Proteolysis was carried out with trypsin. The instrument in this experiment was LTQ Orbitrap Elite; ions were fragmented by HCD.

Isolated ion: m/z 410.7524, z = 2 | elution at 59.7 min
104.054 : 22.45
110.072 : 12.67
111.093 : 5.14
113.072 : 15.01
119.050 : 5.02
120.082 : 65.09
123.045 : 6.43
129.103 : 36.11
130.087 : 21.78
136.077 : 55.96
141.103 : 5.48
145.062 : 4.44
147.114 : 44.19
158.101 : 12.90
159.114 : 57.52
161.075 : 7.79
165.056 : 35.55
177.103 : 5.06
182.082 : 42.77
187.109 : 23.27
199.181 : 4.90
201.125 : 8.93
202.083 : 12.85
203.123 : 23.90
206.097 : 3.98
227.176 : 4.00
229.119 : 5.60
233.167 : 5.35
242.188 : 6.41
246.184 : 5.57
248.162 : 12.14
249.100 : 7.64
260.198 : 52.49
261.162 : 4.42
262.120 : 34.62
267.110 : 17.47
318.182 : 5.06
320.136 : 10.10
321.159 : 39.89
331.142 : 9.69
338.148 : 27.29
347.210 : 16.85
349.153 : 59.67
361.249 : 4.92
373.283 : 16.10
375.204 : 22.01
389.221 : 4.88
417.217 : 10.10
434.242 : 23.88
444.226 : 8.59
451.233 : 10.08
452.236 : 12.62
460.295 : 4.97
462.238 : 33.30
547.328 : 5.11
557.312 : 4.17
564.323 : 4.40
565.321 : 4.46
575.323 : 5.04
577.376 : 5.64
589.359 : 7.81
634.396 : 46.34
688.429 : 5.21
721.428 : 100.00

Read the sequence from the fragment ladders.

Neutral precursor mass: 819.490 Da, from m/z 410.7524 at charge 2+.

Take water plus a proton (19.018) as the start and read the y series from the C-terminus:
y1 147.114: +128.096 = K
y2 260.198: +113.084 = L/I
y3 373.283: +113.085 = L/I
y5 577.376: +204.093 = a gap that fits F + G (order open)
y6 634.396: +57.020 = G
y7 721.428: +87.032 = S
Last y ion to MH+: 99.07 = V

Together the steps give VSG<gap 204.093>LLK, with each open stretch written as its mass. Each L may be isoleucine.

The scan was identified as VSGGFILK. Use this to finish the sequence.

GF accounts for the 204.093 gap (calc. 204.090).
The peptide's calculated mass is 819.485 Da.

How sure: secure
Annotation:
  120.082 immonium F
  129.103 y(1)-H2O
  130.087 y(1)-NH3
  147.114 y(1)
  159.114 a(2)
  187.109 b(2)
  202.083 SGG internal
  242.188 y(2)-H2O
  260.198 y(2)
  262.120 GGF internal
  318.182 GFI internal
  349.153 SGGF internal
  373.283 y(3)
  375.204 GGFI internal
  577.376 y(5)
  634.396 y(6)
  721.428 y(7)